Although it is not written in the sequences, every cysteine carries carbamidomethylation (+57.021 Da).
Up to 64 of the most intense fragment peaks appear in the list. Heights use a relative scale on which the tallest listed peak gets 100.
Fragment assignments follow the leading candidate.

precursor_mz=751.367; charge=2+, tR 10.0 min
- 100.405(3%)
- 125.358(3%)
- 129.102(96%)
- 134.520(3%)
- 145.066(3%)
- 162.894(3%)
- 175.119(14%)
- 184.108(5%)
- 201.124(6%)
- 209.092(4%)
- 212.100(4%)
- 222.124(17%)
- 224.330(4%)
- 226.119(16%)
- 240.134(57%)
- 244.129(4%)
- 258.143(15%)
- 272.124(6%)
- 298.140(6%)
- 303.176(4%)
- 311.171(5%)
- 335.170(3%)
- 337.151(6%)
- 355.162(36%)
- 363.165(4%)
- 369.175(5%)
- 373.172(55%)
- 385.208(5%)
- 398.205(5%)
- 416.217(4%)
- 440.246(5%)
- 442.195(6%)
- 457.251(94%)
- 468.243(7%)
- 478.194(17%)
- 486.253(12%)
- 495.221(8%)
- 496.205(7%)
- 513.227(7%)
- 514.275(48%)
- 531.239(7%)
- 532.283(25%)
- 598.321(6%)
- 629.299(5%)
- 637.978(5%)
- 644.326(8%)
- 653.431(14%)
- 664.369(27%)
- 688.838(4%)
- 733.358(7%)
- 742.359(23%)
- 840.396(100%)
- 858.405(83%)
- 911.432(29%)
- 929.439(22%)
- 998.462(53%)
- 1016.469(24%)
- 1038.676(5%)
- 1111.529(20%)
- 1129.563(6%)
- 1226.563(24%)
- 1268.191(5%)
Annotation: y1 +R 175.119, y2 +Q 303.176, y5 +GTA 532.283, y8 +PND 858.405, y9 +A 929.439, y10 +S 1016.469, y11 +I 1129.563, b2 +EK 258.143, b3 +D 373.172, b4 +I 486.253, b6 +SA 644.326, y4-H2O 457.251, y5-H2O 514.275, y6-H2O 629.299, y8-H2O 840.396, y9-H2O 911.432, y10-H2O 998.462, y11-H2O 1111.529, y12-H2O 1226.563, b2-H2O 240.134, b3-H2O 355.162, b4-H2O 468.243, p-H2O++ 742.359, int(IS) 201.124, int(KD) 244.129
Sequence: EKDISAPNDGTAQR
ID confidence: 0.99
Chemical formula: C60H100N20O25 | Calculated monoisotopic mass: 1500.7168 Da | Share of listed intensity explained: 70% | Backbone bonds with an ion: 8 of 13 | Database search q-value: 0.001 | From protein: Tyrosyl-DNA phosphodiesterase 1 (TDP1, Q9NUW8)

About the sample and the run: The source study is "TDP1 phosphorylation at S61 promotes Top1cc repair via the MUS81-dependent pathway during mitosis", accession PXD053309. The sample was prepared from Homo sapiens. The digestion used trypsin. Mass spectrometer Q Exactive, fragmentation HCD.